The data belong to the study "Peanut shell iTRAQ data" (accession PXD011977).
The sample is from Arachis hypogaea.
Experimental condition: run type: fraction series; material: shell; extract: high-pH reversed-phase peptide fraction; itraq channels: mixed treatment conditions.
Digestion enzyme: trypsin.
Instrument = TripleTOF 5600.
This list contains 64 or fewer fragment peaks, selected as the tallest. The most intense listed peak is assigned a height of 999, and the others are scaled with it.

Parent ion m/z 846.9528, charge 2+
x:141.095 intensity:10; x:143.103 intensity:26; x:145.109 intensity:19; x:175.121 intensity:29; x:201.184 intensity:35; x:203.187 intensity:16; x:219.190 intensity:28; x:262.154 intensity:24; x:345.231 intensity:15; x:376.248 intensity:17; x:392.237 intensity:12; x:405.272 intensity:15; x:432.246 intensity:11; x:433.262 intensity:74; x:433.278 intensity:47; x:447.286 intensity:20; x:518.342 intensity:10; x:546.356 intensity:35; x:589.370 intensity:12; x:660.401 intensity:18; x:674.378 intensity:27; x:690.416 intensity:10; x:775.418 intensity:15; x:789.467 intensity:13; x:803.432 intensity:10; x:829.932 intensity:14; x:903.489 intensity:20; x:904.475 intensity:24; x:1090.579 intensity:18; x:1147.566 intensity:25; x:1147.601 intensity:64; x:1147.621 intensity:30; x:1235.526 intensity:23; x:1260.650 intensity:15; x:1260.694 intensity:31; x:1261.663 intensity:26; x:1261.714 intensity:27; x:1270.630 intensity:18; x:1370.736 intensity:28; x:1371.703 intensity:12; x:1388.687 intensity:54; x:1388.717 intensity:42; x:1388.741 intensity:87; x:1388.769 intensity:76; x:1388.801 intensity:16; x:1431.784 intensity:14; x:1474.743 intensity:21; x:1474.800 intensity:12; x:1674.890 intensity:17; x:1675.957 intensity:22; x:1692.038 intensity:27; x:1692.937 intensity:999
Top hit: (+304.21)-QIGSVTESIEAVR [secure, 99%]
Modified residues: an iTRAQ 8-plex tag on the N-terminus; Calculated monoisotopic mass: 1691.9361 Da; Precursor mass error: -26.6 ppm; Bond coverage: 9 of 12
Matched peaks: y1 at 175.121; y3 at 345.231; y6 at 674.378; y7 at 803.432; y8 at 904.475; y10 at 1090.579; y11 at 1147.601; y12 at 1260.694; b1 at 433.278; b2 at 546.356; b4 at 690.416; b5 at 789.467; a1 at 405.272; p at 1692.937; y12 isotope at 1261.714